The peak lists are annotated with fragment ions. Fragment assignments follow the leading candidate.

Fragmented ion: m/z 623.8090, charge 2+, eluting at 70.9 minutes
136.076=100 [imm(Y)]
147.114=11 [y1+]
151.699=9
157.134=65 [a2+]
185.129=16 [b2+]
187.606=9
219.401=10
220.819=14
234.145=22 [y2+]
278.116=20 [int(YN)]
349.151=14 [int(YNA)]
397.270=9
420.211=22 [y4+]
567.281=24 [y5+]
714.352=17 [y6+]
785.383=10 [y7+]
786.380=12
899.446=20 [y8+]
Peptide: ALYNAFFGESK - 99%
Matched intensity: 84%; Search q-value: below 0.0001; Source protein: Aspartokinase (SPD_0377, A0A0H2ZN74); Species: Streptococcus pneumoniae; Precursor neutral mass: 1245.603 Da; Order not fixed by the main ion series: A1-L2, G8-E9

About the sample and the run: Organisms in this study: Streptococcus pneumoniae TIGR4 and Streptococcus pneumoniae D39. Digested with trypsin. MS used: Q Exactive HF.